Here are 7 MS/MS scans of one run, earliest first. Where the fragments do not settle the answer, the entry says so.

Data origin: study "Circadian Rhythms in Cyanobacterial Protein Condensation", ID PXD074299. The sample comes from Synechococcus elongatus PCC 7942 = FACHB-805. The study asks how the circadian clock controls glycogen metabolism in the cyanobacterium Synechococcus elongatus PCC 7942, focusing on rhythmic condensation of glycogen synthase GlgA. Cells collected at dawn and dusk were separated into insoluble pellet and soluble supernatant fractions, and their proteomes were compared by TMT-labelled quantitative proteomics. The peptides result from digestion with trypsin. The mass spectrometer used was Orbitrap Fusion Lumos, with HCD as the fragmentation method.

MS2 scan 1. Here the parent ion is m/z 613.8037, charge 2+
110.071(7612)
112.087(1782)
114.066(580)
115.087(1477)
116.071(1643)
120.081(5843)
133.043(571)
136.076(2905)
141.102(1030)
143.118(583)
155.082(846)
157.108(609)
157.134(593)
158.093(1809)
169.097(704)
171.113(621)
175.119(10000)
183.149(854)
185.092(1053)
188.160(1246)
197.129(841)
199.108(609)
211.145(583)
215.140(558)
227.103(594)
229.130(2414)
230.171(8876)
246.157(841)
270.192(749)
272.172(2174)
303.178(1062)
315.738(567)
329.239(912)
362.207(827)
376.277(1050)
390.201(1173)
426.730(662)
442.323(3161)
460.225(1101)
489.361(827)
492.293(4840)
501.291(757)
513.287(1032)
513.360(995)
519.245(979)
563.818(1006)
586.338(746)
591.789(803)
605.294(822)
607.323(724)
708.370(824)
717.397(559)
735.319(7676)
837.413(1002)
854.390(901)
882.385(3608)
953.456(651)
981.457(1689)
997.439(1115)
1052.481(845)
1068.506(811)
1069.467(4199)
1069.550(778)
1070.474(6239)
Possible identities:
1) (+229.16)-C(+57.02)ETDFVAR (confidence 99%)
Marked peaks:
| m/z | ion |
|---|---|
| 112.087 | imm(R-NH3) |
| 120.081 | imm(F) |
| 133.043 | imm(C(cam)) |
| 157.108 | y1-H2O |
| 158.093 | y1-NH3 |
| 175.119 | y1 |
| 229.130 | y2-NH3 |
| 230.171 | whole tag |
| 246.157 | y2 |
| 362.207 | a1 |
| 390.201 | b1 |
| 492.293 | y4 |
| 519.245 | b2 |
| 605.294 | p-NH3 2+ |
| 607.323 | y5 |
| 708.370 | y6 |
| 735.319 | b4 |
| 837.413 | y7 |
| 854.390 | a5 |
| 882.385 | b5 |
| 953.456 | a6 |
| 981.457 | b6 |

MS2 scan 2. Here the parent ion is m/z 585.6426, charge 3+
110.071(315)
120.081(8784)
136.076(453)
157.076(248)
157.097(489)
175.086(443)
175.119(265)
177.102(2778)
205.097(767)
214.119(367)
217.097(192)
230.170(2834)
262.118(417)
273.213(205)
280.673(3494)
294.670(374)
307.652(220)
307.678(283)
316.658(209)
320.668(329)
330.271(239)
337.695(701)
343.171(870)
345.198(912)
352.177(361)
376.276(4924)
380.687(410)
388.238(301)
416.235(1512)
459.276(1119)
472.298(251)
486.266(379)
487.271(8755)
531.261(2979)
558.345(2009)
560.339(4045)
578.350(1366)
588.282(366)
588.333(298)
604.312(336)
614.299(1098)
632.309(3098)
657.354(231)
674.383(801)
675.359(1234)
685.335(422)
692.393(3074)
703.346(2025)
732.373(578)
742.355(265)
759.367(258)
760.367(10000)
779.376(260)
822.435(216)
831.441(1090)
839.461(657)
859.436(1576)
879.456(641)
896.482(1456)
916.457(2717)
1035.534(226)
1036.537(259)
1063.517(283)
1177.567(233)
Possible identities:
1) (+229.16)-DADTAGVGFNW(+15.99)K(+229.16) (confidence 90%)
Marked peaks:
| m/z | ion |
|---|---|
| 120.081 | imm(F) |
| 157.097 | internal GV |
| 177.102 | internal GF-CO |
| 205.097 | internal GF |
| 214.119 | internal GVG |
| 230.170 | whole tag |
| 262.118 | internal FN |
| 345.198 | b1 |
| 376.276 | y1 |
| 388.238 | a2 |
| 416.235 | b2 |
| 531.261 | b3 |
| 560.339 | y2-H2O |
| 578.350 | y2 |
| 604.312 | a4 |
| 614.299 | b4-H2O |
| 632.309 | b4 |
| 674.383 | y3-H2O |
| 675.359 | a5 |
| 685.335 | b5-H2O |
| 692.393 | y3 |
| 703.346 | b5 |
| 732.373 | a6 |
| 742.355 | b6-H2O |
| 760.367 | b6 |
| 822.435 | y4-NH3 |
| 831.441 | a7 |
| 839.461 | y4 |
| 859.436 | b7 |
| 879.456 | y5-NH3 |
| 896.482 | y5 |
| 916.457 | b8 |
| 1035.534 | a9 |
| 1036.537 | a9 13C |
| 1063.517 | b9 |
| 1177.567 | b10 |

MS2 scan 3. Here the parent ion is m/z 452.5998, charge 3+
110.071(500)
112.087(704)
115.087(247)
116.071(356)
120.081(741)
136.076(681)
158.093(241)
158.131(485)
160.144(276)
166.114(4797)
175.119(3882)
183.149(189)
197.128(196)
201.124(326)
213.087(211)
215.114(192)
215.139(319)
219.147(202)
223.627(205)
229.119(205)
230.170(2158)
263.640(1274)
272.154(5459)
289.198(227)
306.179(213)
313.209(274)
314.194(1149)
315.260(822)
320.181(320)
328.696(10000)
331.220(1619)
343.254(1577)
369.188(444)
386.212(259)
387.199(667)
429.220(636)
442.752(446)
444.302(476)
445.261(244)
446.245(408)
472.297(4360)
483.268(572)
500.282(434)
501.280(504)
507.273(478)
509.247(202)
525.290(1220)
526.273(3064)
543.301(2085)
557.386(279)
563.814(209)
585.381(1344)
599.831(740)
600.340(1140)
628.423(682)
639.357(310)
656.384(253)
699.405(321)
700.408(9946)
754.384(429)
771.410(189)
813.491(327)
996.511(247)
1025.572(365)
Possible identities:
1) (+229.16)-IEIDIPN(+0.98)RR (confidence 99%)
Marked peaks:
| m/z | ion |
|---|---|
| 112.087 | imm(R-NH3) |
| 158.093 | y1-NH3 |
| 166.114 | y2 2+ |
| 175.119 | y1 |
| 201.124 | internal ID-CO |
| 213.087 | internal PN(+0.98) |
| 215.114 | y3-NH3 2+ |
| 223.627 | y3 2+ |
| 229.119 | internal ID |
| 230.170 | whole tag |
| 263.640 | y4-NH3 2+ |
| 272.154 | y4 2+ |
| 313.209 | y2-H2O |
| 314.194 | y2-NH3 |
| 315.260 | a1 |
| 320.181 | y5-NH3 2+ |
| 328.696 | y5 2+ |
| 331.220 | y2 |
| 343.254 | b1 |
| 369.188 | internal PN(+0.98)R |
| 386.212 | y6 2+ |
| 429.220 | y3-NH3 |
| 442.752 | y7 2+ |
| 444.302 | a2 |
| 446.245 | y3 |
| 472.297 | b2 |
| 507.273 | y8 2+ |
| 525.290 | y4-H2O |
| 526.273 | y4-NH3 |
| 543.301 | y4 |
| 557.386 | a3 |
| 585.381 | b3 |
| 639.357 | y5-NH3 |
| 656.384 | y5 |
| 700.408 | b4 |
| 754.384 | y6-NH3 |
| 771.410 | y6 |
| 813.491 | b5 |
| 996.511 | y8-NH3 |
| 1025.572 | b7 |

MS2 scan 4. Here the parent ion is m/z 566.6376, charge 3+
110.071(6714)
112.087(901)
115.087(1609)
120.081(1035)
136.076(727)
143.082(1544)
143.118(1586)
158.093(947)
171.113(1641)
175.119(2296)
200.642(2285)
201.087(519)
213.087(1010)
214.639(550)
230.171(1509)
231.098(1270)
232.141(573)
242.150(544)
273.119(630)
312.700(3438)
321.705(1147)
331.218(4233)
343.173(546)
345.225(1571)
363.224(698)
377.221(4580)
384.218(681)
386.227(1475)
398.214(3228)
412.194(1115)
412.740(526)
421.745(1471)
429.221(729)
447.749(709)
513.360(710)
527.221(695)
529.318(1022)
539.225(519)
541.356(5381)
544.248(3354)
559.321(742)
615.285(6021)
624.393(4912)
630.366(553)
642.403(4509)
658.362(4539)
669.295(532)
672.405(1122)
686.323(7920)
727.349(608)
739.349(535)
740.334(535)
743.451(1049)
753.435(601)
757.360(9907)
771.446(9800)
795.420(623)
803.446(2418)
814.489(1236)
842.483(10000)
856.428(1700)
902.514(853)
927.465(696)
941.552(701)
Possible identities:
1) (+229.16)-TPLTEAVAAADS(-18.01)QGR (confidence 85%)
Marked peaks:
| m/z | ion |
|---|---|
| 112.087 | imm(R-NH3) |
| 115.087 | internal AA-CO |
| 143.082 | internal AA |
| 143.118 | internal AV-CO |
| 158.093 | y1-NH3 |
| 171.113 | internal AV |
| 175.119 | y1 |
| 201.087 | internal EA |
| 213.087 | internal TE-H2O |
| 230.171 | whole tag |
| 231.098 | internal TE |
| 232.141 | y2 |
| 242.150 | internal AVA |
| 331.218 | b1 |
| 343.173 | y3-NH3 |
| 412.194 | y4-NH3 |
| 429.221 | y4 |
| 513.360 | a3 |
| 527.221 | y5-NH3 |
| 541.356 | b3 |
| 544.248 | y5 |
| 615.285 | y6 |
| 624.393 | b4-H2O |
| 642.403 | b4 |
| 669.295 | y7-NH3 |
| 686.323 | y7 |
| 739.349 | y8-H2O |
| 740.334 | y8-NH3 |
| 743.451 | a5 |
| 753.435 | b5-H2O |
| 757.360 | y8 |
| 771.446 | b5 |
| 814.489 | a6 |
| 842.483 | b6 |
| 856.428 | y9 |
| 927.465 | y10 |
| 941.552 | b7 |

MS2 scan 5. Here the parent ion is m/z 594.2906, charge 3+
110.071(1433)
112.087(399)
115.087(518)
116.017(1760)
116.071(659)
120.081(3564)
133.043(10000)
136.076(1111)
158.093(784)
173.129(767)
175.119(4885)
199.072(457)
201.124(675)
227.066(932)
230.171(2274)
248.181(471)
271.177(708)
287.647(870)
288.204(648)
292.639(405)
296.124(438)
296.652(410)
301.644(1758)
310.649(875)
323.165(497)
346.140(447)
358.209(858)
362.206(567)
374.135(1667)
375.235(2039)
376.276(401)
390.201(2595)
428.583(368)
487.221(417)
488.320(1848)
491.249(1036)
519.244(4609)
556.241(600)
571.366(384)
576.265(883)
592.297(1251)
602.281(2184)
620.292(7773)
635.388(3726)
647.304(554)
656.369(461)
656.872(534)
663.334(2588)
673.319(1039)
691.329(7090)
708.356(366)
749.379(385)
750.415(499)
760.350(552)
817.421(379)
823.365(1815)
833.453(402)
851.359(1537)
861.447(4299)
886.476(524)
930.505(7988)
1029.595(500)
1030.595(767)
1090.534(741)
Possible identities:
1) (+229.16)-C(+57.02)ETAC(+57.02)PT(-18.01)DFLSIR (confidence 85%)
2) (+229.16)-C(+57.02)ETAC(+57.02)PTD(-18.01)FLSIR (confidence 5%)
These differ only in where the modification sits.
Marked peaks for the leading candidate:
| m/z | ion |
|---|---|
| 112.087 | imm(R-NH3) |
| 120.081 | imm(F) |
| 133.043 | imm(C(cam)) |
| 158.093 | y1-NH3 |
| 173.129 | internal LS-CO |
| 175.119 | y1 |
| 199.072 | internal T(-18.01)D |
| 201.124 | internal LS |
| 230.171 | whole tag |
| 271.177 | y2-NH3 |
| 288.204 | y2 |
| 296.124 | internal PT(-18.01)D |
| 346.140 | internal T(-18.01)DF |
| 358.209 | y3-NH3 |
| 362.206 | a1 |
| 375.235 | y3 |
| 390.201 | b1 |
| 488.320 | y4 |
| 491.249 | a2 |
| 519.244 | b2 |
| 592.297 | a3 |
| 602.281 | b3-H2O |
| 620.292 | b3 |
| 635.388 | y5 |
| 663.334 | a4 |
| 673.319 | b4-H2O |
| 691.329 | b4 |
| 750.415 | y6 |
| 823.365 | a5 |
| 833.453 | y7 |
| 851.359 | b5 |
| 930.505 | y8 |
| 1090.534 | y9 |

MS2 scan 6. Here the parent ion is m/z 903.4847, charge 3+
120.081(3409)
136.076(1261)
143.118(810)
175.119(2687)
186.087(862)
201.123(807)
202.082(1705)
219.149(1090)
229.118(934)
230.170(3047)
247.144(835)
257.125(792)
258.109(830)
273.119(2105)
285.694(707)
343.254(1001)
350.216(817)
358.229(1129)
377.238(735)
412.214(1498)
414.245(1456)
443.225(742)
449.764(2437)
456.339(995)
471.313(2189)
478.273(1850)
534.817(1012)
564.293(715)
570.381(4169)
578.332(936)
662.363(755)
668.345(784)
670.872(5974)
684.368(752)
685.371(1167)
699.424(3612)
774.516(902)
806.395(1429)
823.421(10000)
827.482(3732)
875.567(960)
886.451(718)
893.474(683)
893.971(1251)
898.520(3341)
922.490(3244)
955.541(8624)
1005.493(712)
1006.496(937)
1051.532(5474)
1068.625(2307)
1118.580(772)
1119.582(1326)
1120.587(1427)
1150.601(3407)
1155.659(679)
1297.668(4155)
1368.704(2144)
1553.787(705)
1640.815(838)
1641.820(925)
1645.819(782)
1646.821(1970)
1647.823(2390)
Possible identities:
1) (+229.16)-QLVEQAGISNAAFVEVPFD(-18.01)HLGR (confidence 80%)
Marked peaks:
| m/z | ion |
|---|---|
| 120.081 | imm(F) |
| 175.119 | y1 |
| 186.087 | internal NA |
| 201.123 | internal IS |
| 202.082 | internal SN |
| 219.149 | internal FV-CO |
| 229.118 | internal VE |
| 230.170 | whole tag |
| 247.144 | internal FV |
| 257.125 | internal QAG |
| 258.109 | internal EQ |
| 273.119 | internal SNA |
| 358.229 | b1 |
| 412.214 | y7 2+ |
| 471.313 | b2 |
| 570.381 | b3 |
| 699.424 | b4 |
| 806.395 | y7-NH3 |
| 823.421 | y7 |
| 827.482 | b5 |
| 898.520 | b6 |
| 922.490 | y8 |
| 955.541 | b7 |
| 1051.532 | y9 |
| 1068.625 | b8 |
| 1150.601 | y10 |
| 1155.659 | b9 |
| 1297.668 | y11 |
| 1368.704 | y12 |
| 1553.787 | y14 |
| 1640.815 | y15 |
| 1641.820 | y15 13C |

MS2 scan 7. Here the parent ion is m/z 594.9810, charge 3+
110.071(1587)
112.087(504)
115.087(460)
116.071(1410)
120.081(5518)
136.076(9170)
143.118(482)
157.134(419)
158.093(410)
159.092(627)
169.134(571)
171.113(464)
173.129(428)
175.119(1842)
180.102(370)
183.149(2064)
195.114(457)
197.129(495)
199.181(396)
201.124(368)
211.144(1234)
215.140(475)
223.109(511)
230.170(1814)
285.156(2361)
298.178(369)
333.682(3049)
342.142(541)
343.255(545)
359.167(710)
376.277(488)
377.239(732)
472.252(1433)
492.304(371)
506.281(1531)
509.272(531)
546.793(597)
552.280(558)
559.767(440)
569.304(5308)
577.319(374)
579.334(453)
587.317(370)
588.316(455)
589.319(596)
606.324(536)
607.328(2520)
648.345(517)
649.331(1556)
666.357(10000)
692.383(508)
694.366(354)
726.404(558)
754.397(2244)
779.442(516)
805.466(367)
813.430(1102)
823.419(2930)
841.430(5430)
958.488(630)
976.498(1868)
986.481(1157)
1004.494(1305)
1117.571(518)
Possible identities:
1) (+229.16)-FETFSYLPPLSD(-18.01)R (confidence 50%)
2) (+229.16)-FETFSYLPPLS(-18.01)DR (confidence 35%)
These differ only in where the modification sits.
Marked peaks for the leading candidate:
| m/z | ion |
|---|---|
| 112.087 | imm(R-NH3) |
| 120.081 | imm(F) |
| 136.076 | imm(Y) |
| 158.093 | y1-NH3 |
| 173.129 | internal LS-CO |
| 175.119 | y1 |
| 183.149 | internal LP-CO |
| 195.114 | internal PP |
| 201.124 | internal LS |
| 211.144 | internal LP |
| 230.170 | whole tag |
| 285.156 | y5 2+ |
| 298.178 | internal PLS |
| 333.682 | y6 2+ |
| 342.142 | y3-NH3 |
| 359.167 | y3 |
| 377.239 | b1 |
| 472.252 | y4 |
| 506.281 | b2 |
| 552.280 | y5-NH3 |
| 569.304 | y5 |
| 579.334 | a3 |
| 607.328 | b3 |
| 648.345 | y6-H2O |
| 649.331 | y6-NH3 |
| 666.357 | y6 |
| 726.404 | a4 |
| 754.397 | b4 |
| 779.442 | y7 |
| 813.430 | a5 |
| 823.419 | b5-H2O |
| 841.430 | b5 |
| 976.498 | a6 |
| 986.481 | b6-H2O |
| 1004.494 | b6 |
| 1117.571 | b7 |